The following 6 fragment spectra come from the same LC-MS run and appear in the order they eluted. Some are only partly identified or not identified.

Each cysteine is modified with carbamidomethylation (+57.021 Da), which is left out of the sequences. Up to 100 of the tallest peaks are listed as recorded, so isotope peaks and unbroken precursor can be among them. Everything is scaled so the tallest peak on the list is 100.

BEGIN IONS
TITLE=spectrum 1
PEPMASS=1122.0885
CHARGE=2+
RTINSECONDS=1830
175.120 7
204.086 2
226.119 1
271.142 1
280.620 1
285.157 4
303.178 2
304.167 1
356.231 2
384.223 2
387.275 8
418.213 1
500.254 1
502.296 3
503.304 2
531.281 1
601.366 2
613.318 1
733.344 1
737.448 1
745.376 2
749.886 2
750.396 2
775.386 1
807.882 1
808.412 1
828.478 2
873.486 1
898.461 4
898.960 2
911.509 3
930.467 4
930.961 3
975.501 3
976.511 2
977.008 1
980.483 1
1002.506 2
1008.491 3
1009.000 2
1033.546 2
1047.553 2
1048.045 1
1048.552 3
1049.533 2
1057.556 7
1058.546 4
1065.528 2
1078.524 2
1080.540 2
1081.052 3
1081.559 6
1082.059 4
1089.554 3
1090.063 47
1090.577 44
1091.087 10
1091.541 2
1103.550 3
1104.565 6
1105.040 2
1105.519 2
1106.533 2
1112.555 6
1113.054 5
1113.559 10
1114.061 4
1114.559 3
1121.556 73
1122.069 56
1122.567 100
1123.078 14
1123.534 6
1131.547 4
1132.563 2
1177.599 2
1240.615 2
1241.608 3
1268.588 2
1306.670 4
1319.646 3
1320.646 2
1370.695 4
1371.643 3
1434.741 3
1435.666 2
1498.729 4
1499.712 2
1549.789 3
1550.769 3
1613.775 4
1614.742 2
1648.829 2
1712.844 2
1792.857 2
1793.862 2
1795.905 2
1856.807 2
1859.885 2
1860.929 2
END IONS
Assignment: INGVFVDKEEHM[Oxidation]QVVDLVR - 99%
Monoisotopic mass: 2242.1416 Da; Matched intensity: 44%; Measured neutral mass: 2242.162 Da
Assignments:
175.120  y1+
387.275  y3+
502.296  y4+
601.366  y5+
828.478  y7+
1241.608  y10+
1370.695  y11+
749.886  y12++
1613.775  y13+
1712.844  y14+
930.467  y15++
1065.528  y18++
285.157  b3+
384.223  b4+
531.281  b5+
745.376  b7+
873.486  b8+
1002.506  b9+
1131.547  b10+
1306.670  y11-CH4SO+
1549.789  y13-CH4SO+
356.231  a4+
1113.559  precursor-NH3++
1122.069  precursor++
271.142  int(NGV)
304.167  int(GVF)
503.304  y4+ isotope
930.961  y15++ isotope
1114.061  precursor-NH3++ isotope
1114.559  precursor-NH3++ 2nd isotope
1122.567  precursor++ isotope
1123.078  precursor++ 2nd isotope

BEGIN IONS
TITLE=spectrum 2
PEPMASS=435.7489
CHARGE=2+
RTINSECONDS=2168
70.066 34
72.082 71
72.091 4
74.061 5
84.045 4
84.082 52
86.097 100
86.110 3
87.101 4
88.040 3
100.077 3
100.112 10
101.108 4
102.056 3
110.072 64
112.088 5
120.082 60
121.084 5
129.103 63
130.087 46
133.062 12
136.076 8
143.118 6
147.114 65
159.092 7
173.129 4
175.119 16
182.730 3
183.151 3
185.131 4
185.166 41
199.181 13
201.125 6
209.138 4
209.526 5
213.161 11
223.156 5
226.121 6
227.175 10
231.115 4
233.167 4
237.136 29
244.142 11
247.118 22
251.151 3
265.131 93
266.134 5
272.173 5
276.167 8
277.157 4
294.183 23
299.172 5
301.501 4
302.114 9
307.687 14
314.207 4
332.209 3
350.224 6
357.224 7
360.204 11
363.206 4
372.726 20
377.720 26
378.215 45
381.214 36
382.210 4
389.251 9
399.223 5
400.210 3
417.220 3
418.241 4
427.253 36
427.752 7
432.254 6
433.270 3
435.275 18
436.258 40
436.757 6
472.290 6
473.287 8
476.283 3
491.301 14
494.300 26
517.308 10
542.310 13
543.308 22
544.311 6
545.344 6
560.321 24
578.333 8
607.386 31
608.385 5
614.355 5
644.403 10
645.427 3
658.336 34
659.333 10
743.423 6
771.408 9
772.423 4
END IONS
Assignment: none found
Measured neutral mass: 869.483 Da

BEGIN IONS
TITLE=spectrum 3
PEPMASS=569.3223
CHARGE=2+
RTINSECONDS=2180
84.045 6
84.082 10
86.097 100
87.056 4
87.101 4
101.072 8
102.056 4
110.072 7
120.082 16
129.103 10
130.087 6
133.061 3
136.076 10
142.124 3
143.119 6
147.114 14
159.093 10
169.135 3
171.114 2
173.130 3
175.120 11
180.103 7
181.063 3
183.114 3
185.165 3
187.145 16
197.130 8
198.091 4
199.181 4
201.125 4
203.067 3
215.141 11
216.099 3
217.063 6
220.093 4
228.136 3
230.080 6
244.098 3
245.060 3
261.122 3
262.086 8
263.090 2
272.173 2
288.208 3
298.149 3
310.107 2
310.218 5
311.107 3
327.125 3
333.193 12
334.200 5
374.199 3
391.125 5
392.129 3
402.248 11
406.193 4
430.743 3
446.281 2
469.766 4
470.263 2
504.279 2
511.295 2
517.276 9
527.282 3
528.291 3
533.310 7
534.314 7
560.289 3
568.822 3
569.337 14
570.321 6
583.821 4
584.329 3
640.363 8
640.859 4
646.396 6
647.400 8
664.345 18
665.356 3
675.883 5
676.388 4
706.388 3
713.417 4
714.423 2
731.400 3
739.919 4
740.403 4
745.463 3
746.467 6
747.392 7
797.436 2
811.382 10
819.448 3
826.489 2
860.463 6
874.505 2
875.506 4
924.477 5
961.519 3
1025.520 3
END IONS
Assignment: not identified
Measured neutral mass: 1136.630 Da
Seems to contain ions of: M[Oxidation]NEVISLWK, charge 2, m/z 568.30; its peaks: y1+ 147.114, b2+ 262.086, y2+ 333.193, b3+ 391.125, y4+ 533.310, y5+ 646.396, y6+ 745.463, y7+ 874.505

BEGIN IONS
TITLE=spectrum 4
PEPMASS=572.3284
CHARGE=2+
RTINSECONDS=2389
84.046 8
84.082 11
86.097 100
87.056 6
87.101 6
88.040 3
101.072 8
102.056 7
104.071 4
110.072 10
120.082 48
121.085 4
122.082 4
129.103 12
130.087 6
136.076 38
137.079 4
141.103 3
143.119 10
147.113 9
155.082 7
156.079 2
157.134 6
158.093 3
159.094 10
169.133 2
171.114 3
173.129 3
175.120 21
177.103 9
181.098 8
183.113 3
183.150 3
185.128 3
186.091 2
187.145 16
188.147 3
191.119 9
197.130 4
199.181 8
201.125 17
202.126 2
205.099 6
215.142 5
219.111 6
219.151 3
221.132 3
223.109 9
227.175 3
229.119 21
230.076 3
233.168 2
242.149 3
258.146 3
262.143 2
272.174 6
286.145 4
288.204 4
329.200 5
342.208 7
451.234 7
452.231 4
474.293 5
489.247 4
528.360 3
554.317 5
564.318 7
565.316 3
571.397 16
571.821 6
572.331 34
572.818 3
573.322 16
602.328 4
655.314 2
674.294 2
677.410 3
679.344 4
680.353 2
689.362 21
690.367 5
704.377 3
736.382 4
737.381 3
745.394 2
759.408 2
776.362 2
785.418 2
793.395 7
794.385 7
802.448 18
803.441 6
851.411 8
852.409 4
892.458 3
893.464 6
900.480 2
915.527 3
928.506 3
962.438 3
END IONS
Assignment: DLIISIENAR - 85%
Monoisotopic mass: 1142.6295 Da; Matched intensity: 33%; Measured neutral mass: 1142.642 Da
Assignments:
175.120  y1+
489.247  y4+
602.328  y5+
689.362  y6+
802.448  y7+
915.527  y8+
229.119  b2+
342.208  b3+
158.093  y1-NH3+
785.418  y7-NH3+
88.040  a1+
201.125  a2+
84.046  immonium E-H2O
86.097  immonium L/I
87.056  immonium N
102.056  immonium E
87.101  immonium L/I isotope
202.126  a2+ isotope
690.367  y6+ isotope

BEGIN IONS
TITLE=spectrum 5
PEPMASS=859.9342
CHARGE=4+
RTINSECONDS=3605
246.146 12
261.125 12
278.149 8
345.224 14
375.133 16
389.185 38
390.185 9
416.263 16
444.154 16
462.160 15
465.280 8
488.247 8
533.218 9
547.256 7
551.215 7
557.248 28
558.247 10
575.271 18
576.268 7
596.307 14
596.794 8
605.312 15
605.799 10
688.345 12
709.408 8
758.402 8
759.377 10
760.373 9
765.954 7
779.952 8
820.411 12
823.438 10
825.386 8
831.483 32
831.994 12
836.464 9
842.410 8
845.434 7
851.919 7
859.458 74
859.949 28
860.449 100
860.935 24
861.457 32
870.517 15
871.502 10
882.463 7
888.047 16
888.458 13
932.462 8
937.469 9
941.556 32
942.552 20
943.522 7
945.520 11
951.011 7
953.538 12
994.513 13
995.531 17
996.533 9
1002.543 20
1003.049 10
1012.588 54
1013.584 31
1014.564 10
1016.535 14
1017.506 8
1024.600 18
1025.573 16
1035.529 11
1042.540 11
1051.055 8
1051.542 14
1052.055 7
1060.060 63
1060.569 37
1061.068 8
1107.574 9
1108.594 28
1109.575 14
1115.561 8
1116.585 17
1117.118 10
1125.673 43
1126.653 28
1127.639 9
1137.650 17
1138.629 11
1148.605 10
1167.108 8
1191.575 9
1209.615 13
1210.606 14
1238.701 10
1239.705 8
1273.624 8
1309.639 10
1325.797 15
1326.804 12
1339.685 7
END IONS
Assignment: not identified
Measured neutral mass: 3435.708 Da

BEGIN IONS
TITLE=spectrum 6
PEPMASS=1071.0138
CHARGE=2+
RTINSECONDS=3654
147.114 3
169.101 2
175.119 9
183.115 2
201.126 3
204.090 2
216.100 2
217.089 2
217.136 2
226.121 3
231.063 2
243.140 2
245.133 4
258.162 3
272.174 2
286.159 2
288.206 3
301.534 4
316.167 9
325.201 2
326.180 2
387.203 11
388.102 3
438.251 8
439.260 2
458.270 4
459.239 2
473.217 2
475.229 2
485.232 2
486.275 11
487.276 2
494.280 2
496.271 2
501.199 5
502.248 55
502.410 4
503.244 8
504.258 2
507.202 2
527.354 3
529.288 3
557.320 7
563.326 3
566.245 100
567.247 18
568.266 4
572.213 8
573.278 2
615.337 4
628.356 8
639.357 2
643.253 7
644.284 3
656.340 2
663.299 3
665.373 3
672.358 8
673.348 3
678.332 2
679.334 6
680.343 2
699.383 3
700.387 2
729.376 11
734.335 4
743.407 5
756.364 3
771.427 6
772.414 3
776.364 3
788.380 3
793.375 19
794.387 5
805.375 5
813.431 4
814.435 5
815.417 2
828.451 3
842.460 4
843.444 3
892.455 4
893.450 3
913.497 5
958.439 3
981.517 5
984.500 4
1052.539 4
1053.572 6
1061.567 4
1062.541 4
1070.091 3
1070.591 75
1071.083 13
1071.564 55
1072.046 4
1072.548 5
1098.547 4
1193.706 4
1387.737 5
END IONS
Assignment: unidentified
Measured neutral mass: 2140.013 Da

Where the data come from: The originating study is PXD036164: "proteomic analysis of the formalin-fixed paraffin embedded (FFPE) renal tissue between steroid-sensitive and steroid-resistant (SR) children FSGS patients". This one is from Homo sapiens. Sample conditions: material: kidney biopsy, formalin-fixed paraffin-embedded; clinical group: focal segmental glomerulosclerosis (children). The enzyme used for digestion was trypsin. Tandem mass spectra were obtained on Q Exactive HF by means of HCD fragmentation.